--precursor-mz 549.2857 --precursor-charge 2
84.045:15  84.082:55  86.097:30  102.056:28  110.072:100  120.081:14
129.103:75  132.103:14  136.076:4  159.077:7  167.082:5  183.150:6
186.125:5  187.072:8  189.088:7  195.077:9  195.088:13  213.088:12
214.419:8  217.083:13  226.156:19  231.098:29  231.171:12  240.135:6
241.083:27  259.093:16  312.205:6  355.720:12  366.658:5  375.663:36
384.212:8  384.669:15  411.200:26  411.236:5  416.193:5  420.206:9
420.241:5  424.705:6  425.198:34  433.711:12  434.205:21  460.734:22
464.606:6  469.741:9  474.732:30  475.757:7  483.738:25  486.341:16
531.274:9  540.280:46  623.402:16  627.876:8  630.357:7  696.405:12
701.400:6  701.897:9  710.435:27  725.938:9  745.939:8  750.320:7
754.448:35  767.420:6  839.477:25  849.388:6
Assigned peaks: y1 = 132.10, y2 = 231.17, y4 = 486.34, y5 = 623.40, y5²⁺ = 312.21, y6 = 710.44, y6²⁺ = 355.72, y7 = 839.48, y7²⁺ = 420.24, b2 = 259.09, b6²⁺ = 384.67, b7²⁺ = 434.21, b8²⁺ = 483.74, y7-H2O²⁺ = 411.24, y8-H2O²⁺ = 475.76, b2-H2O = 241.08, b6-H2O = 750.32, b6-H2O²⁺ = 375.66, b7-H2O = 849.39, b7-H2O²⁺ = 425.20, b8-H2O²⁺ = 474.73, a1 = 102.06, a2 = 231.10, precursor-H2O²⁺ = 540.28, int. ES-CO = 189.09, int. ES = 217.08, immonium E-H2O = 84.05, immonium L/I = 86.10, immonium H = 110.07
Match: EEESHRVVL, 0.99
Modified residues: none
Precursor error: +5.1 ppm
Backbone bonds with an ion: 7 of 8
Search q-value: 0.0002
From protein: LysM and putative peptidoglycan-binding domain-containing protein 4 (LYSMD4, Q5XG99)
Location: 40-48
Residues the ladder does not order: none

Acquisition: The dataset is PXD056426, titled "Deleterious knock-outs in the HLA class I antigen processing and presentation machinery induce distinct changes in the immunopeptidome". Derived from Homo sapiens. HLA-I complexes immunoprecipitated with cross-linked W6/32 antibody from 10^8 cells, C18 desalting, iRT spike-in; Easy-nLC 1200 with 450 mm C18 column, 120 min gradient, Q Exactive HF-X, DDA Top20 and DIA. Sample conditions: strain: HAP1; material: cultured cells; extract: HLA class I immunopeptides (W6/32 immunoprecipitation). These peptides were analyzed without prior protease digestion. The fragmentation method was HCD.